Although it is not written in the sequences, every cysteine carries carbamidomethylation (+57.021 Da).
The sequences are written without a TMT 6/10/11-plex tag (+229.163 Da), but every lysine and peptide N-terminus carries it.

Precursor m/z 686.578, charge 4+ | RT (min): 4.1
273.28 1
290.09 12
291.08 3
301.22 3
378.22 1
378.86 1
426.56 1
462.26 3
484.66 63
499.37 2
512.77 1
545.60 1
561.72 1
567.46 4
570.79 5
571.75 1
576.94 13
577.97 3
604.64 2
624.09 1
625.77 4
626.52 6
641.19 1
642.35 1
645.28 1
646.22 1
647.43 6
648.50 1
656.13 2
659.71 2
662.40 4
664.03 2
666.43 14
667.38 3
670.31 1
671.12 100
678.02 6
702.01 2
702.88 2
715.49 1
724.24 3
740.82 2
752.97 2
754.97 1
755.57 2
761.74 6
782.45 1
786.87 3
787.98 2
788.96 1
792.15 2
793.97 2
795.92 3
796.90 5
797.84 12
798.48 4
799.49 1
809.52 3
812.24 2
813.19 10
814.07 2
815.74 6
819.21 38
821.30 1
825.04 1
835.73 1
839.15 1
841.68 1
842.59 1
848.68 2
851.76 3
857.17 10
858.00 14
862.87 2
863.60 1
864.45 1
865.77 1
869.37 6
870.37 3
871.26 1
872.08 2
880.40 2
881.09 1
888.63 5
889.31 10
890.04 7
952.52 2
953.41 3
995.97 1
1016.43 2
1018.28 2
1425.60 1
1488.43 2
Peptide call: SYSWGM(ox)AVNVYSTSITQETMSR
Confidence: 0.90
Other candidates: none
Mods: oxidation on M6
Calculated monoisotopic mass: 2742.2832 Da
Bond coverage: 4 of 21
Protein: Microtubule-associated protein RP/EB family member 2 (MAPRE2, Q15555)
Location: 39-60
Neutral mass: 2742.283 Da
Residues whose order the peaks leave open: S1-S3, W4-V10, Y11-S12, T13-S14, I15-R22
Labelled peaks: {"462.26": "b2-18", "567.46": "b3", "671.12": "b10^2+", "786.87": "b12-18^2+", "795.92": "b12^2+", "890.04": "b14^2+"}

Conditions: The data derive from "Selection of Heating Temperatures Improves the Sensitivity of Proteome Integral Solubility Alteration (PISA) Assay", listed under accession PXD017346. Taxonomy: Homo sapiens. Experimental condition: material: cell line lysate. Digest: trypsin. Setup: Orbitrap Fusion, CID. Low-resolution MS/MS; allow 0.5 m/z on fragment masses.